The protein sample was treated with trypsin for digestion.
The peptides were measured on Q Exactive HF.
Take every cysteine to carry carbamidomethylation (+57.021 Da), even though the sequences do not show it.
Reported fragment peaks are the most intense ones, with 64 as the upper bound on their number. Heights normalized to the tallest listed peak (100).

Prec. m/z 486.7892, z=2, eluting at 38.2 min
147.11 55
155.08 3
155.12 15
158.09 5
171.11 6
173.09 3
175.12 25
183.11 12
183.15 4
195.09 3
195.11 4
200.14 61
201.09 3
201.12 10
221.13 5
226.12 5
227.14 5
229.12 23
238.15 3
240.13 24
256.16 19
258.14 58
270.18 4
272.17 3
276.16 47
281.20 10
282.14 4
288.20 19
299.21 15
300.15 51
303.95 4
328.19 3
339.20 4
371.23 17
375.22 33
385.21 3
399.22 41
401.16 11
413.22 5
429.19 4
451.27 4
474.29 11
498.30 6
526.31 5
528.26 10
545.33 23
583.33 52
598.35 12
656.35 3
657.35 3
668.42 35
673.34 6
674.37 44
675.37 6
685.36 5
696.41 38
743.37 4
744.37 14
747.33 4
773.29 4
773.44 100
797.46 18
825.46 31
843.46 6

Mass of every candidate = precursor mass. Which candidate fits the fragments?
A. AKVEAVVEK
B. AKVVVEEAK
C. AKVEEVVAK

A
Matching the b and y ions to the spectrum gives 11 for A, 6 for B and 8 for C.

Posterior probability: 99%
Assigned peaks:
147.11 → y1
171.11 → internal AV
173.09 → internal EA-CO
183.11 → b2-NH3
200.14 → b2
201.09 → internal EA
201.12 → internal VE-CO
229.12 → internal VE
258.14 → y2-H2O
270.18 → internal AVV
276.16 → y2
281.20 → b3-H2O
282.14 → internal VEA-H2O
299.21 → b3
300.15 → internal VEA
328.19 → internal VVE
375.22 → y3
399.22 → internal VEAV
451.27 → y8++
474.29 → y4
545.33 → y5
598.35 → b6
656.35 → y6-H2O
657.35 → y6-NH3
674.37 → y6
773.44 → y7